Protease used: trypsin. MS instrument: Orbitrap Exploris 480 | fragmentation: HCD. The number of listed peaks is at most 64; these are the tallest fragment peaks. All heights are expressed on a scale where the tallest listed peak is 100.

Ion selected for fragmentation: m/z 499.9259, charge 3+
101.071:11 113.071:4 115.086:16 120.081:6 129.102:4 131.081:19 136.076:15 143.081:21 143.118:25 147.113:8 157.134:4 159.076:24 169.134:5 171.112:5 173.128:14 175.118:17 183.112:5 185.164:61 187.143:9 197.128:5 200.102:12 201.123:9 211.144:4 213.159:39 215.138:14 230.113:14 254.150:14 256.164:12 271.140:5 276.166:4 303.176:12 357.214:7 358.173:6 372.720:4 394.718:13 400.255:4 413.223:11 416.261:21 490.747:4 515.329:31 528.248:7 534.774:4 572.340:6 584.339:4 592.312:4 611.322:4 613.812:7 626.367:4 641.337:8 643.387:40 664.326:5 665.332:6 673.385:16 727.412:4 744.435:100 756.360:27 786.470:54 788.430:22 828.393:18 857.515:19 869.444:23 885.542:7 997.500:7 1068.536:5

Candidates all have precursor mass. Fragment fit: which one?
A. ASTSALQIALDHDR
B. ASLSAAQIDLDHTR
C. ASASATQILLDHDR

B, ASLSAAQIDLDHTR. b and y ions that find a matching peak: 2 for A, 12 for B and 3 for C.

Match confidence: 0.99
Annotation: 175.118 y1; 276.166 y2; 413.223 y3; 528.248 y4; 641.337 y5; 756.360 y6; 869.444 y7; 997.500 y8; 1068.536 y9; 534.774 y9 2+; 613.812 y11 2+; 159.076 b2; 490.747 y8-NH3 2+; 254.150 b3-H2O; 131.081 a2; 230.113 internal-SAA; 271.140 internal-AAQ; 358.173 internal-SAAQ; 101.071 imm(Q)
Looks chimeric with: AAITQVLQR [z=2] - 143.081 b2; 256.164 b3; 303.176 y2; 357.214 b4; 416.261 y3; 515.329 y4; 584.339 b6; 643.387 y5; 744.435 y6; 857.515 y7